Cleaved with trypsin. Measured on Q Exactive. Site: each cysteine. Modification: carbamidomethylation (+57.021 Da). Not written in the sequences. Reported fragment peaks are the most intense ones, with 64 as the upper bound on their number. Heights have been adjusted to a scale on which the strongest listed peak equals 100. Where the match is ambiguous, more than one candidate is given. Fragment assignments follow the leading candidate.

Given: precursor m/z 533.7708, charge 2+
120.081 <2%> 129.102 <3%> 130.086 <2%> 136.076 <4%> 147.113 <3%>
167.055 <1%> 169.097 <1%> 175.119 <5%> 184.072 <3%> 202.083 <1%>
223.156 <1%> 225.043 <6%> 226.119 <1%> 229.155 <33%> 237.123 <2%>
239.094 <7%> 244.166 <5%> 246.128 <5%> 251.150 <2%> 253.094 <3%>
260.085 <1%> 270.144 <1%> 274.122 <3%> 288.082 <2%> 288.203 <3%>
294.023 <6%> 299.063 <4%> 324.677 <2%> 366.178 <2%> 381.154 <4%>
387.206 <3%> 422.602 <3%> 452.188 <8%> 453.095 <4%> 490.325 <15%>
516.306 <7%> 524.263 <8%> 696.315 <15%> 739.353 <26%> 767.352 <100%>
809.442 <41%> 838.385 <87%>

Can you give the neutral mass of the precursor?
M = (m/z − 1.00728) × 2 = 1065.527 Da.

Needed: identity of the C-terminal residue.
L/I (leucine or isoleucine).

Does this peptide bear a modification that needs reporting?
None to report.

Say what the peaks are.
m/z 169.097: internal AP
m/z 223.156: internal IH-CO
m/z 229.155: y(2)+
m/z 246.128: a(2)+
m/z 251.150: internal IH
m/z 253.094: internal HD
m/z 274.122: b(2)+
m/z 366.178: internal IHD
m/z 381.154: internal HDGA
m/z 387.206: b(3)+
m/z 524.263: b(4)+
m/z 696.315: b(6)+
m/z 739.353: a(7)+
m/z 767.352: b(7)+
m/z 838.385: b(8)+

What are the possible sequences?
CLIHDGAAPI - secure, 99%